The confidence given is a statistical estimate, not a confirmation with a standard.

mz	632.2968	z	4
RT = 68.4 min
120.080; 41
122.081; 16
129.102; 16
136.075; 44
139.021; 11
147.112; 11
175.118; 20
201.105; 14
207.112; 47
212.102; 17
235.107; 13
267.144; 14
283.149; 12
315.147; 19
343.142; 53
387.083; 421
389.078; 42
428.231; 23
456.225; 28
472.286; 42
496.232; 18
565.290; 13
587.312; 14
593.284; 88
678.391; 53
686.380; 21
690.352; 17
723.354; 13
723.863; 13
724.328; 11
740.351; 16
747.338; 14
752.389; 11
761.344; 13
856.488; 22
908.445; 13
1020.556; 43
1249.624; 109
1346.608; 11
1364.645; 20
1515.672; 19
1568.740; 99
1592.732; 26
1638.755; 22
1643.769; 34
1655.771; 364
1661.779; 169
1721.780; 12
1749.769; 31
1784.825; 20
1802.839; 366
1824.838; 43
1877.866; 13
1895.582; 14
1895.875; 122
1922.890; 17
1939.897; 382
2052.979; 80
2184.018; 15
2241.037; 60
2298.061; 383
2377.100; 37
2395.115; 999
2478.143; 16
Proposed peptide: MPGGMIHFSGFDNDRADQLVYR (confidence 99%)
Modified residues: none | Elemental formula: C110H164N32O33S2 | Monoisotopic mass: 2525.1580 Da | Backbone bonds with an ion: 14 of 21 | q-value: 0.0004 | From protein: Inactive serine protease 35 (PRSS35, Q8N3Z0) | Position in protein: 302-323
Fragment assignments:
mz,ion
120.080,immonium F
136.075,immonium Y
175.118,y1
201.105,a2
207.112,int(FS-CO)
212.102,int(PGG)
235.107,int(FS)
315.147,a4
343.142,b4
456.225,int(PGGMI)
593.284,int(PGGMIH)
678.391,y5
724.328,b7
1020.556,y8
1249.624,y10
1364.645,y11
1568.740,y13
1638.755,y14-NH3
1655.771,y14
1784.825,y15-H2O
1802.839,y15
1939.897,y16
2052.979,y17
2184.018,y18
2241.037,y19
2298.061,y20
2377.100,y21-H2O
2395.115,y21

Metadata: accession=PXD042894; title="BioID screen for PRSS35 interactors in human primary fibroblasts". Derived from Homo sapiens. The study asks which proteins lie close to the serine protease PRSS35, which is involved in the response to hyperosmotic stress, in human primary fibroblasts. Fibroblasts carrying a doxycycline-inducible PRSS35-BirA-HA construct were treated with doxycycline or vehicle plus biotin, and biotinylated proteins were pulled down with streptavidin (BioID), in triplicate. The sample: strain: primary fibroblasts; material: cells; genotype: doxycycline-inducible PRSS35-BirA-HA; treatment: doxycycline + biotin; dose: 20 ng/ml doxycycline, 50 uM biotin; time: 16 h pre-treatment then 24 h with biotin; extract: streptavidin pull-down of biotinylated proteins. Proteins were proteolysed with trypsin. Which instrument? Q Exactive HF.